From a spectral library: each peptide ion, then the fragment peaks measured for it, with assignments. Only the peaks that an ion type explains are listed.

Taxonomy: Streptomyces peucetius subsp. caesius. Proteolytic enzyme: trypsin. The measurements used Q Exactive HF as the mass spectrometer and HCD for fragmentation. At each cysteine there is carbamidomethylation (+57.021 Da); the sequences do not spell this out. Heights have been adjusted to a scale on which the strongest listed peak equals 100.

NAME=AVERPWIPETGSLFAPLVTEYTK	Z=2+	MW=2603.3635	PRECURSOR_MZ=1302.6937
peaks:
183.149 = 19 IP-CO internal
211.144 = 33 IP internal
230.150 = 8 y2-H2O+
231.098 = 9 ET internal
248.161 = 32 y2+
265.119 = 8 YT internal
284.140 = 5 PW internal
310.212 = 20 PLV internal
394.162 = 7 TEY internal
411.220 = 40 y3+
456.257 = 22 b4+
540.265 = 22 y4+
623.302 = 6 y5-H2O+
641.315 = 56 y5+
653.330 = 6 b12-H2O++
662.338 = 5 b12++
703.368 = 7 PLVTEY internal
709.879 = 7 b13-H2O++
722.367 = 6 b6-NH3+
739.392 = 8 b6+
740.384 = 25 y6+
792.413 = 6 b14++
824.479 = 29 a7+
827.933 = 10 b15++
852.473 = 77 b7+
876.457 = 6 b16++
932.507 = 6 b8-NH3+
950.520 = 65 y8+
1021.558 = 20 y9+
1078.568 = 15 b9+
1168.625 = 9 y10+
1179.620 = 6 b10+
1293.688 = 9 precursor-H2O++
1323.675 = 9 b12+
1408.758 = 11 a13+
1436.752 = 19 b13+
1555.824 = 15 a14+
1583.824 = 36 b14+
1626.866 = 43 a15+
1654.860 = 100 b15+
1752.911 = 23 y16+
1865.014 = 18 b17+
1865.991 = 16 y17+
1964.070 = 26 b18+
2065.119 = 7 b19+
2194.162 = 18 b20+
2357.232 = 6 b21+
ID confidence: confident, 99%

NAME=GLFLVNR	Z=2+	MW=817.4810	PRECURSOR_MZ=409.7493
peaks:
72.082 = 38 immonium V
86.097 = 70 immonium L/I
112.087 = 2 immonium R-NH3
120.081 = 100 immonium F
143.118 = 72 a2+
158.093 = 4 y1-NH3+
171.113 = 15 b2+
175.119 = 28 y1+
186.122 = 2 VN-CO internal
214.119 = 2 VN internal
233.165 = 19 LF-CO internal
261.160 = 6 LF internal
272.136 = 7 y2-NH3+
289.162 = 8 y2+
318.182 = 5 b3+
371.203 = 2 y3-NH3+
388.231 = 44 y3+
400.743 = 3 precursor-H2O++
501.315 = 33 y4+
648.383 = 14 y5+
ID confidence: confident, 99%

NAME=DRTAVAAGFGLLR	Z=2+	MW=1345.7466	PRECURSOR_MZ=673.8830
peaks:
112.087 = 6 immonium R-NH3
120.081 = 38 immonium F
155.082 = 14 TA-H2O internal
158.093 = 14 y1-NH3+
173.093 = 7 TA internal
175.119 = 61 y1+
200.104 = 11 AAG internal
255.108 = 24 b2-NH3+
271.177 = 9 y2-NH3+
272.135 = 8 b2+
356.158 = 7 b3-NH3+
427.193 = 8 b4-NH3+
607.854 = 11 y12-NH3++
616.368 = 100 y12++
662.399 = 7 y6+
664.875 = 18 precursor-H2O++
665.372 = 20 precursor-NH3++
733.436 = 13 y7+
742.378 = 7 b8+
804.472 = 30 y8+
903.543 = 10 y9+
946.481 = 16 b10+
974.580 = 10 y10+
1031.560 = 7 a11+
1059.565 = 11 b11+
1075.631 = 23 y11+
ID confidence: confident, 99%

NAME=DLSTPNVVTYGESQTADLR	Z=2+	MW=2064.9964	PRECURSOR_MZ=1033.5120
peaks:
175.119 = 24 y1+
184.108 = 6 PN-CO internal
186.124 = 4 NV-CO internal
199.108 = 5 TP internal
201.124 = 47 a2+
212.103 = 58 PN internal
214.118 = 5 NV internal
229.118 = 25 b2+
288.203 = 92 y2+
295.141 = 4 TPN-H2O internal
298.140 = 29 b3-H2O+
311.171 = 73 PNV internal
313.151 = 3 TPN internal
316.153 = 7 b3+
399.187 = 15 b4-H2O+
403.230 = 5 y3+
410.239 = 17 PNVV internal
412.220 = 6 TPNV internal
417.199 = 4 b4+
474.268 = 7 y4+
511.285 = 8 PNVVT internal
575.312 = 7 y5+
703.370 = 5 y6+
790.409 = 22 y7+
919.439 = 8 y8+
976.468 = 51 y9+
1139.535 = 47 y10+
1223.564 = 6 y11-NH3+
1240.582 = 100 y11+
1339.647 = 63 y12+
1438.711 = 11 y13+
1649.811 = 46 y15+
ID confidence: confident, 99%

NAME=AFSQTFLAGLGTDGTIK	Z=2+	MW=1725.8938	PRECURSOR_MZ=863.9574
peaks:
120.081 = 72 immonium F
129.103 = 15 y1-H2O+
130.087 = 8 y1-NH3+
147.113 = 12 y1+
171.114 = 8 GL internal
191.118 = 44 a2+
207.113 = 10 FS-CO internal
216.098 = 22 SQ internal
219.113 = 38 b2+
235.109 = 16 FS internal
249.125 = 15 TF internal
260.198 = 11 y2+
299.135 = 26 SQT-H2O internal
317.146 = 18 SQT internal
418.267 = 45 y4+
517.239 = 9 b5-H2O+
634.340 = 9 y6+
691.364 = 66 y7+
804.442 = 20 y8+
843.458 = 11 y9-H2O+
861.468 = 100 y9+
914.490 = 11 y10-H2O+
932.507 = 83 y10+
1045.586 = 49 y11+
1192.657 = 40 y12+
1293.707 = 25 y13+
ID confidence: confident, 99%